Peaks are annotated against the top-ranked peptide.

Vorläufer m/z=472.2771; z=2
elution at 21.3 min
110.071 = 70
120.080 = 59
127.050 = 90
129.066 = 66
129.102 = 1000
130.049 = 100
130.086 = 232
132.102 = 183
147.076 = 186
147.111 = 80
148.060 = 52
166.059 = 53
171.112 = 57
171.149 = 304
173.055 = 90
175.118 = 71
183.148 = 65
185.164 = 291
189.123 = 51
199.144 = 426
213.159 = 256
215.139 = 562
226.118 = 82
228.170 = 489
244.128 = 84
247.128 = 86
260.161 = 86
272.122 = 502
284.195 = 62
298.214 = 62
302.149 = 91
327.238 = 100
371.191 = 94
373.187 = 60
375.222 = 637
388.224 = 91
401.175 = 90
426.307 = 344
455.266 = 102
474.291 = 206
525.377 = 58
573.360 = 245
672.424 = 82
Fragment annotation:
- 148.060: y1
- 247.128: y2
- 375.222: y3
- 474.291: y4
- 573.360: y5
- 672.424: y6
- 173.055: b2
- 272.122: b3
- 371.191: b4
- 130.049: y1-H2O
- 244.128: a3
- 298.214: internal VVV
- 327.238: internal VVK
- 426.307: internal VVVK
Peptide: GDVVVVKVE
Probability correct: 99%
Error: +1.1 ppm
Share of listed intensity explained: 34%
Bonds covered: 7 of 8
Measured neutral mass: 942.540 Da
Peptide ends: one end was not made by the enzyme
Stretches of unproven order: G1-D2

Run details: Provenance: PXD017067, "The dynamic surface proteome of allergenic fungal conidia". Protein cleavage by trypsin. Instrument = Q Exactive.